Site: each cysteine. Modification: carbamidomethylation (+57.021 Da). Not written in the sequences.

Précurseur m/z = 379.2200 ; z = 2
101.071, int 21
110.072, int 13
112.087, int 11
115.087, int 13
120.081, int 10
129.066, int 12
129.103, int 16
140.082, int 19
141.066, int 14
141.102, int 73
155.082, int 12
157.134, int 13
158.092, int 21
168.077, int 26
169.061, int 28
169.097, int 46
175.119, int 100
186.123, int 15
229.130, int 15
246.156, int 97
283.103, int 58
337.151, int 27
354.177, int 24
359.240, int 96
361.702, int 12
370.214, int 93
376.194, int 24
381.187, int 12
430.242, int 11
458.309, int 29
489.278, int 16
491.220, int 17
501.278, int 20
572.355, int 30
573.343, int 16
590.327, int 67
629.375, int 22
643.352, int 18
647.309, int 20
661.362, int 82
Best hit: QGNVLAR
Estimated confidence: 0.99
Other possibilities: -
Formula: C31H56N12O10 | Mass error: +1.6 ppm | Share of listed intensity explained: 52% | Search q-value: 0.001 | Measured neutral mass: 756.425 Da
What each peak is: {"a1": 101.071, "imm(R-NH3)": 112.087, "a2": 158.092, "b2-H2O": 168.077, "b2-NH3": 169.061, "y1": 175.119, "y2-NH3": 229.130, "y2": 246.156, "b3-NH3": 283.103, "y3": 359.240, "precursor-H2O++": 370.214, "b4-H2O": 381.187, "y4": 458.309, "y5": 572.355, "y6": 629.375}

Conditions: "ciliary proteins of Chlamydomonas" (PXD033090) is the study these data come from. This sample is of Chlamydomonas reinhardtii origin. Experimental condition: strain: 21gr (CC-1690, mt+); genotype: wild type; material: cilia. Proteins were cut into peptides with trypsin. Tandem mass spectra were obtained on Q Exactive HF by means of HCD fragmentation.